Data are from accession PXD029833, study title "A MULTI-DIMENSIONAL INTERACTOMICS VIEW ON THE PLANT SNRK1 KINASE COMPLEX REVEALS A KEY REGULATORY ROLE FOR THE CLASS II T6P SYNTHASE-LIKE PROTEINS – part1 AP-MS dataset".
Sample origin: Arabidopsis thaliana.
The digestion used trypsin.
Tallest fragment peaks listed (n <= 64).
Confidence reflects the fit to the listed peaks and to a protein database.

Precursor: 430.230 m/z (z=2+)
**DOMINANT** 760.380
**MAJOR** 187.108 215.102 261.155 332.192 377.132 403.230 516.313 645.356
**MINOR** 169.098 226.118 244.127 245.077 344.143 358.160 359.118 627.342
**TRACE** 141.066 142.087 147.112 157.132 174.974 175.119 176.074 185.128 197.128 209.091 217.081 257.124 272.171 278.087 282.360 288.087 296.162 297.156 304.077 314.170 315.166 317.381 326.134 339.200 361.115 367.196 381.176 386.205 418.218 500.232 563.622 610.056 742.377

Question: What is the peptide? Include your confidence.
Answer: VDELAANK
Certainty: high, 99%

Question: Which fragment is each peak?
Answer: y1 147.112; internal-LA-CO 157.132; internal-LA 185.128; a2 187.108; b2 215.102; internal-DE-CO 217.081; y2-NH3 244.127; internal-DE 245.077; internal-AAN 257.124; y2 261.155; internal-ELA 314.170; y3-NH3 315.166; b3-H2O 326.134; y3 332.192; b3 344.143; internal-DEL 358.160; y4-NH3 386.205; y4 403.230; y5 516.313; y6-H2O 627.342; y6 645.356; y7-H2O 742.377; y7 760.380

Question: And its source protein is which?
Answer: DEAD-box ATP-dependent RNA helicase 40 (RH40, Q9SQV1), residues 645 to 652; the same sequence is also encoded elsewhere (other genes: 1).

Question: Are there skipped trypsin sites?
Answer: There are none.

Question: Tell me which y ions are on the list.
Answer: y1, y2, y3, y4, y5, y6 and y7.

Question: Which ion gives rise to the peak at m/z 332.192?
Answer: The peak at m/z 332.192 is the ion y3, which here means the last 3 residues (ANK), charge 1+.